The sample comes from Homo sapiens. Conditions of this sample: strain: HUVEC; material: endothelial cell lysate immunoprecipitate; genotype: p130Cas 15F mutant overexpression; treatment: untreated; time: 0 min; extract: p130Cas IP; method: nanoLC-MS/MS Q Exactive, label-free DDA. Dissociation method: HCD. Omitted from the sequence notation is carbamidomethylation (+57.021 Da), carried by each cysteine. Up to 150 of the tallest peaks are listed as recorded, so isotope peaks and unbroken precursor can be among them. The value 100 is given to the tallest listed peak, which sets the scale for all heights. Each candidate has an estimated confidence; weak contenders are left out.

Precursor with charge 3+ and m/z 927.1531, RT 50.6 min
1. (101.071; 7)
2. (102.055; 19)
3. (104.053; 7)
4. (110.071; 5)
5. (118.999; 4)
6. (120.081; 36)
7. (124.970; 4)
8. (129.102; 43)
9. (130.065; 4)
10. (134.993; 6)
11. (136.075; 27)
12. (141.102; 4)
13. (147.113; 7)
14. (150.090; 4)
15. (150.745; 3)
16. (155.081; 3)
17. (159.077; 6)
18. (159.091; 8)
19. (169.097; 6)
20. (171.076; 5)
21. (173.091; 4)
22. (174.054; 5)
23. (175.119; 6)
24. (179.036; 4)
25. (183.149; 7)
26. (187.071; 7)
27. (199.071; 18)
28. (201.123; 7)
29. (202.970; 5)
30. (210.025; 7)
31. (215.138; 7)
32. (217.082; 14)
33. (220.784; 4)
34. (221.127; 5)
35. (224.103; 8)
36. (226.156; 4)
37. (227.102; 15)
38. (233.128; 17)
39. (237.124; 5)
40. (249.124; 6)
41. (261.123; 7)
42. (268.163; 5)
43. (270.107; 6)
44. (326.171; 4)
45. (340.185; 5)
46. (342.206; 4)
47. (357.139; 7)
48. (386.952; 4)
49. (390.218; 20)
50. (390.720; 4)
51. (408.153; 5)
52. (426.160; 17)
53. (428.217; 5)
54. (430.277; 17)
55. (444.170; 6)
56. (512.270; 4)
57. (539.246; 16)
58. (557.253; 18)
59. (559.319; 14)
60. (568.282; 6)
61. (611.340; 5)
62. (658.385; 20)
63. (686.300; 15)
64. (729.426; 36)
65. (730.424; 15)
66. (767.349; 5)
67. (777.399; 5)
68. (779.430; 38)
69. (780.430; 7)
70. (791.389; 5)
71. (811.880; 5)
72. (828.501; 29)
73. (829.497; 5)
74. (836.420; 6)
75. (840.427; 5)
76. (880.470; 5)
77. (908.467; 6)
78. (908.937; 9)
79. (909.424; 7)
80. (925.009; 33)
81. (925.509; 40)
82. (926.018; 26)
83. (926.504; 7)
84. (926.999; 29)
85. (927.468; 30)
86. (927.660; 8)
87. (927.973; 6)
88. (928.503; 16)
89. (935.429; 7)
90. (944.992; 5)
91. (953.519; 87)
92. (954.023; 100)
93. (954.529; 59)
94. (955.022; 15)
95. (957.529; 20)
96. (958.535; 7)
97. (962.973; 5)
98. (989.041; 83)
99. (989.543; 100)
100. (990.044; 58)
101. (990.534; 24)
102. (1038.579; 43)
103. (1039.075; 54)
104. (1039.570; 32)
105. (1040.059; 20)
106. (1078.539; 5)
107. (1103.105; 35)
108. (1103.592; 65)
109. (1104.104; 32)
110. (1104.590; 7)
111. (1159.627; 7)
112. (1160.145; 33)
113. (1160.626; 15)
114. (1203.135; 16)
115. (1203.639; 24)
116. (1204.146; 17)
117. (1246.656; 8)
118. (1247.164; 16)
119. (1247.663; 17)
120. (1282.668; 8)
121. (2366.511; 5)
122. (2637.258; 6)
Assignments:
102.055 a1+
155.081 int(GP)
159.077 int(SA)
175.119 y1+
199.071 b2-H2O+
201.123 int(SL)
217.082 b2+
227.102 int(EP)
270.107 b3-H2O+
340.185 int(EPL)
357.139 b4-H2O+
430.277 y4+
444.170 b5-H2O+
557.253 b6-H2O+
559.319 y5+
658.385 y6+
686.300 b7-H2O+
729.426 y7+
730.424 y7+ isotope
828.501 y8+
829.497 y8+ isotope
925.009 y17++
925.509 y17++ isotope
926.018 y17++ 2nd isotope
944.992 y18-NH3++
953.519 y18++
954.023 y18++ isotope
954.529 y18++ 2nd isotope
957.529 y9+
958.535 y9+ isotope
989.041 y19++
989.543 y19++ isotope
990.044 y19++ 2nd isotope
1038.579 y20++
1039.075 y20++ isotope
1039.570 y20++ 2nd isotope
1103.105 y21++
1159.627 y22++
1203.135 y23++
1203.639 y23++ isotope
1204.146 y23++ 2nd isotope
1246.656 y24++
1247.164 y24++ isotope
1247.663 y24++ 2nd isotope
Best hit: Q(deam)SASSLEVAGPGREPLELEVAVEALAR, probability 99%
Formula: C119H199N33O43 | Monoisotopic mass: 2778.4400 Da | Error: -0.9 ppm | Protein match: Breast cancer anti-estrogen resistance protein 1 (BCAR1, P56945) | Precursor neutral mass: 2778.437 Da | Residues whose order the peaks leave open: Q1-S2, P11-L18, A24-A26